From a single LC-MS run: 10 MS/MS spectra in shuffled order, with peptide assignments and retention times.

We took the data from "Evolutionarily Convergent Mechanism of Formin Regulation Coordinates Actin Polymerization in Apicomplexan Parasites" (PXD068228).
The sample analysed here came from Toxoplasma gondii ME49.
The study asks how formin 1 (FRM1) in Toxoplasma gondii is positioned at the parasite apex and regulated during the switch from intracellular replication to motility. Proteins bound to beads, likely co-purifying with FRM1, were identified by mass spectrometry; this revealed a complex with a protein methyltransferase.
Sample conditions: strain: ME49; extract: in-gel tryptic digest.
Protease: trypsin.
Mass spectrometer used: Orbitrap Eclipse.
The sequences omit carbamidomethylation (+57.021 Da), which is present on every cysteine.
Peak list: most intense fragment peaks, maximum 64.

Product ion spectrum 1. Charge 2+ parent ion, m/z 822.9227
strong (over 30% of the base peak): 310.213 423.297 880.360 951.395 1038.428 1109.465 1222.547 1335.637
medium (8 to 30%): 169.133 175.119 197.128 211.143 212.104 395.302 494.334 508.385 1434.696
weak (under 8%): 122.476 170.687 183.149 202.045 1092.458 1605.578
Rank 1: LPVLLASAGNESACSR, probability 0.99
Assignments: int(PV-28) (169.133) | y1 (175.119) | a2 (183.149) | int(PV) (197.128) | b2 (211.143) | b3 (310.213) | a4 (395.302) | b4 (423.297) | int(PVLLA) (494.334) | y8 (880.360) | y9 (951.395) | y10 (1038.428) | y11 (1109.465) | y12 (1222.547) | y13 (1335.637) | y14 (1434.696)
Retention time: 63.8 min

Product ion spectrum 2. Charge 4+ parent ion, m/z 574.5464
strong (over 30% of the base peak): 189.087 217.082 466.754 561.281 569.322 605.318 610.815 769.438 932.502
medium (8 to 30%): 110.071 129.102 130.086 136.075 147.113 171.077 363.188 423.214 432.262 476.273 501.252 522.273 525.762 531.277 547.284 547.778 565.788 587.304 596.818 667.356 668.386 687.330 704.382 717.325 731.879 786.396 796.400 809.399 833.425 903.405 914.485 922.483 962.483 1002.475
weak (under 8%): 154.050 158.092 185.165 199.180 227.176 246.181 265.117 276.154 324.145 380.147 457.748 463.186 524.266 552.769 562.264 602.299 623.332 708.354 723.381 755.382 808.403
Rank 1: NAGKLEHYHAVIEEVEISEK, probability 0.99
Assignments: imm. H (110.071) | y1-18 (129.102) | y1-17 (130.086) | imm. Y (136.075) | y1 (147.113) | a2 (158.092) | y2 (276.154) | y3 (363.188) | y4 (476.273) | b9(2+) (525.762) | b14(3+) (531.277) | b10-17(2+) (552.769) | b10(2+) (561.281) | y5-18 (587.304) | b11-17(2+) (602.299) | y5 (605.318) | b11(2+) (610.815) | y11(2+) (623.332) | b12(2+) (667.356) | y6 (704.382) | b13(2+) (731.879) | b14(2+) (796.400) | y7 (833.425) | y8 (962.483)
Retention time: 52.3 min

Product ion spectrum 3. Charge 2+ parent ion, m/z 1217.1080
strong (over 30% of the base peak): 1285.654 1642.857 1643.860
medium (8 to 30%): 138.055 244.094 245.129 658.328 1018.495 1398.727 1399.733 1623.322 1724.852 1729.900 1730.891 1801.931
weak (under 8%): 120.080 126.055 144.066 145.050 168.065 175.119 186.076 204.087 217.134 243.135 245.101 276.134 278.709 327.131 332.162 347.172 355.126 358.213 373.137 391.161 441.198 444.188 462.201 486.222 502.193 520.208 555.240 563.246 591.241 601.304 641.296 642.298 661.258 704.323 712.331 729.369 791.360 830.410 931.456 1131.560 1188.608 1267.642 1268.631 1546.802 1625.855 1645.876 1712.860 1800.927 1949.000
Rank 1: IEDGAFASPFLPGLSTTAGPSGQGR, probability 0.99
Assignments: imm. F (120.080) | y1 (175.119) | int(PF-28) (217.134) | b2 (243.135) | int(DGA) (244.094) | int(PF) (245.129) | int(GAF) (276.134) | int(SPF) (332.162) | int(GAFA) (347.172) | int(PFL) (358.213) | int(EDGA) (373.137) | int(DGAF) (391.161) | b5 (486.222) | y6 (601.304) | y7-17 (641.296) | y7 (658.328) | b7 (704.323) | y8-17 (712.331) | y8 (729.369) | b8 (791.360) | y9 (830.410) | y10 (931.456) | y11 (1018.495) | y12 (1131.560) | y13 (1188.608) | y14-18 (1267.642) | y14-17 (1268.631) | y14 (1285.654) | y15 (1398.727) | y15 13C (1399.733) | y17-17 (1625.855) | y17 (1642.857) | y18-17 (1712.860) | y18 (1729.900) | y19 (1800.927)
Retention time: 94.3 min

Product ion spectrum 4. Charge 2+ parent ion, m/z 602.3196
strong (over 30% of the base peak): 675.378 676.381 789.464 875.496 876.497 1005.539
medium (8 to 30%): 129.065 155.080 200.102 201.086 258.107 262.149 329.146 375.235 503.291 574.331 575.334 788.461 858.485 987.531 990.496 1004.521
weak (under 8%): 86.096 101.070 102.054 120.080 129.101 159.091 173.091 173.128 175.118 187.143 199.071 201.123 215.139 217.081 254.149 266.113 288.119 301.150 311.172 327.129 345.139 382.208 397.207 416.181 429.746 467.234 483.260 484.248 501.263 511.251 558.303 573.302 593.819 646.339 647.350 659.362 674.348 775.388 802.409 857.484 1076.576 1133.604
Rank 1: AGAESLTAQLSR, probability 0.99
Assignments: imm. L/I (86.096) | a2 (101.070) | imm. E (102.054) | b2 (129.065) | y1 (175.118) | b3 (200.102) | int(GAE) (258.107) | y2 (262.149) | int(AES) (288.119) | a4 (301.150) | b4 (329.146) | int(GAES) (345.139) | y3 (375.235) | b5 (416.181) | y4 (503.291) | b6-18 (511.251) | y5 (574.331) | parent-17(2+) (593.819) | y6 (675.378) | y7 (788.461) | y8-18 (857.484) | y8 (875.496) | y9 (1004.521)
Retention time: 44.0 min

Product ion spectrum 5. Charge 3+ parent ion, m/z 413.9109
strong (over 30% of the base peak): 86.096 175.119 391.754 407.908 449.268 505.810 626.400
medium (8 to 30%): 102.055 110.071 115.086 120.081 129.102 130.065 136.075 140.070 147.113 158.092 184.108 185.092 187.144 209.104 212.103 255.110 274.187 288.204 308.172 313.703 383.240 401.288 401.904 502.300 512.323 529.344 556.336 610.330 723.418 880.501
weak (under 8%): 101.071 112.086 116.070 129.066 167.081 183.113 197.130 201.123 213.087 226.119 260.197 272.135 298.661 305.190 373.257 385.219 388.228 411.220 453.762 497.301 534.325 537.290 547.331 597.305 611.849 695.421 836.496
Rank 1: QTLDRPQLLR, probability 0.99
Assignments: imm. L/I (86.096) | a1 (101.071) | imm. R-17 (112.086) | y1-17 (158.092) | y1 (175.119) | b2-18 (212.103) | b2-17 (213.087) | int(PQ) (226.119) | int(DR) (272.135) | y2 (288.204) | b5-18(2+) (298.661) | y5-17(2+) (305.190) | y5(2+) (313.703) | y6-17(2+) (383.240) | int(LDR) (385.219) | y6(2+) (391.754) | y3 (401.288) | parent-18(3+) (407.908) | b7-18(2+) (411.220) | y7(2+) (449.268) | y8-17(2+) (497.301) | y8(2+) (505.810) | y4-17 (512.323) | y4 (529.344) | y9-18(2+) (547.331) | y9(2+) (556.336) | b5-17 (597.305) | y5 (626.400) | y7-17 (880.501)
Retention time: 37.0 min

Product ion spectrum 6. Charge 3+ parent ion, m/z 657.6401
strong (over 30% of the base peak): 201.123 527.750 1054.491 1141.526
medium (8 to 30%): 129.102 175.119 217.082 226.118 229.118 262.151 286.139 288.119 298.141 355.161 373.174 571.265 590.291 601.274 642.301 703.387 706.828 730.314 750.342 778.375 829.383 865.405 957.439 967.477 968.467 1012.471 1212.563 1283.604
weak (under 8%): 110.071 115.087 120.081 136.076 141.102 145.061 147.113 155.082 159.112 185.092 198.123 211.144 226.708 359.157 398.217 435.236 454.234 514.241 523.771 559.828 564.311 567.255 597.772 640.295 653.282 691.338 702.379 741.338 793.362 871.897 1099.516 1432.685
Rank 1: DLGSVSEAASPQVESHDSR, probability 0.99
Assignments: imm. H (110.071) | int(GS) (145.061) | y1 (175.119) | int(SP) (185.092) | int(PQ-28) (198.123) | a2 (201.123) | int(SE) (217.082) | int(PQ) (226.118) | b2 (229.118) | y2 (262.151) | b3 (286.139) | int(SEA) (288.119) | b4-18 (355.161) | int(SEAA) (359.157) | b4 (373.174) | b5-18 (454.234) | y4 (514.241) | y9(2+) (527.750) | y10(2+) (571.265) | y11-18(2+) (597.772) | y5 (601.274) | y12(2+) (642.301) | y13(2+) (706.828) | y6 (730.314) | b8-18 (741.338) | y14(2+) (750.342) | y7 (829.383) | y17(2+) (871.897) | y8 (957.439) | y9 (1054.491) | y10 (1141.526) | y11 (1212.563) | y12 (1283.604)
Retention time: 40.6 min

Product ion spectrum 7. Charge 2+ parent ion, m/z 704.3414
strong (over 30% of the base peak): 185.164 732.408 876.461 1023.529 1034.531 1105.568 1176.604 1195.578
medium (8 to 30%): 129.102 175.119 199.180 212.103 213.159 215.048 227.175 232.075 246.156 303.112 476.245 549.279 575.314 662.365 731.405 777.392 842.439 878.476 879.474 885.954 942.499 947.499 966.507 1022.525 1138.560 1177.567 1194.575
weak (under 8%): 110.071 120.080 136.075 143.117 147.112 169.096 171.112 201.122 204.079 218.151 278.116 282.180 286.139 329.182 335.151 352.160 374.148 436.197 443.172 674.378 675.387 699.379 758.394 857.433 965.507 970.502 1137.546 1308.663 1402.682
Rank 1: ACAASAVDLLTCR, probability 0.99
Assignments: y1 (175.119) | a2 (204.079) | b2 (232.075) | int(AVD) (286.139) | b3 (303.112) | int(ASAV) (329.182) | y2 (335.151) | b4 (374.148) | y3 (436.197) | b5-18 (443.172) | y4 (549.279) | y5 (662.365) | y6 (777.392) | y7 (876.461) | y8 (947.499) | y9 (1034.531) | y10 (1105.568) | y11 (1176.604)
Retention time: 66.4 min

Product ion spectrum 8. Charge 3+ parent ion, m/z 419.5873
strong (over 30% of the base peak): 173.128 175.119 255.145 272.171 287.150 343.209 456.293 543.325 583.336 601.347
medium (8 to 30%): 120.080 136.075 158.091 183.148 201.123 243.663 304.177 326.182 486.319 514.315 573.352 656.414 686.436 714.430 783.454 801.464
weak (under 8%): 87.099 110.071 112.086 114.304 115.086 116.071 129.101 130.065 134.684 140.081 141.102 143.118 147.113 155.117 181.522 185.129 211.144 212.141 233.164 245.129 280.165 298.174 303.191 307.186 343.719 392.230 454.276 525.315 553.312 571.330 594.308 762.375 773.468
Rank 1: FRPLSLSLAPR, probability 0.99
Assignments: imm. R-17 (112.086) | imm. F (120.080) | y1-17 (158.091) | int(LS-28) (173.128) | y1 (175.119) | int(PL-28) (183.148) | int(LA) (185.129) | int(LS) (201.123) | int(PL) (211.144) | y2-17 (255.145) | y2 (272.171) | int(PLS-18) (280.165) | b2-17 (287.150) | int(PLS) (298.174) | b2 (304.177) | y3-17 (326.182) | y3 (343.209) | b7-18(2+) (392.230) | int(RPLS) (454.276) | y4 (456.293) | a4 (486.319) | b4 (514.315) | y5-18 (525.315) | y5 (543.325) | a5 (573.352) | b5-18 (583.336) | b5 (601.347) | y6 (656.414) | a6 (686.436) | b6 (714.430) | a7 (773.468) | b7-18 (783.454) | b7 (801.464)
Retention time: 64.8 min

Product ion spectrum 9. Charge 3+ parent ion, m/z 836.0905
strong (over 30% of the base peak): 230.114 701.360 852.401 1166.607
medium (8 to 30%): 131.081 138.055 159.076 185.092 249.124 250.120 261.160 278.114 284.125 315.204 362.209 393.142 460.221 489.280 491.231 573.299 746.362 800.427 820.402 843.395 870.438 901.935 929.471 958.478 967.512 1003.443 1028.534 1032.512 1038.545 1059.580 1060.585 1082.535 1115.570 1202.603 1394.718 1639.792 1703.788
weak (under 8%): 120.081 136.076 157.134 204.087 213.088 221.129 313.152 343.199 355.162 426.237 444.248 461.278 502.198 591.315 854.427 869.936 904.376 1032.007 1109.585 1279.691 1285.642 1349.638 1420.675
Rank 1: SAAITFLVPDAAM[Oxidation]SSVEVPDGERK, probability 0.99
Assignments: imm. F (120.081) | a2 (131.081) | b2 (159.076) | int(PD-28) (185.092) | int(PD) (213.088) | int(TF-28) (221.129) | b3 (230.114) | int(TF) (249.124) | int(FL) (261.160) | int(PDA) (284.125) | a4 (315.204) | b4 (343.199) | int(PDAA) (355.162) | int(ITF) (362.209) | int(AM[Oxidation]SS) (393.142) | b5-18 (426.237) | b5 (444.248) | int(TFLV) (461.278) | y4 (489.280) | int(PDAAM[Oxidation]) (502.198) | b6-18 (573.299) | b6 (591.315) | y6 (701.360) | y14(2+) (746.362) | y7 (800.427) | y16-64(2+) (820.402) | y16-18(2+) (843.395) | y16(2+) (852.401) | y17-64(2+) (869.936) | y17-64(2+) 13C (870.438) | y17(2+) (901.935) | y8 (929.471) | y18(2+) (958.478) | y9 (1028.534) | y19(2+) (1032.007) | y19(2+) 13C (1032.512) | y20(2+) (1082.535) | y10 (1115.570) | y11 (1202.603) | y12-64 (1285.642) | y12 (1349.638) | y13 (1420.675) | y16-64 (1639.792) | y16 (1703.788)
Retention time: 82.6 min

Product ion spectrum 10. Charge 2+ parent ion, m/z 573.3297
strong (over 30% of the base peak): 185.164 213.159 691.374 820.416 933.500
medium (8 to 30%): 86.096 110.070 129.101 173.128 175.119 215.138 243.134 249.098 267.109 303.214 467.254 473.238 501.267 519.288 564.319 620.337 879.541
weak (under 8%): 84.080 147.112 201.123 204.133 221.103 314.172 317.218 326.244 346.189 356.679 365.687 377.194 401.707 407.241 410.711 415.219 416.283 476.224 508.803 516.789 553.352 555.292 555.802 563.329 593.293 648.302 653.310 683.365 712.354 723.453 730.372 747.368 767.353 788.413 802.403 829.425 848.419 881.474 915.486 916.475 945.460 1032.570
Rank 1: LVLEATSEKR, probability 0.99
Assignments: imm. K-17 (84.080) | imm. L/I (86.096) | y1 (175.119) | a2 (185.164) | b2 (213.159) | int(LE-28) (215.138) | int(LE) (243.134) | y2 (303.214) | int(LEA) (314.172) | b3 (326.244) | y6(2+) (346.189) | y7-18(2+) (401.707) | y7(2+) (410.711) | int(LEAT) (415.219) | y8(2+) (467.254) | y9(2+) (516.789) | y4 (519.288) | parent-18(2+) (564.319) | y5 (620.337) | y6 (691.374) | y7-18 (802.403) | y7 (820.416) | y8-18 (915.486) | y8-17 (916.475) | y8 (933.500) | y9 (1032.570)
Retention time: 19.4 min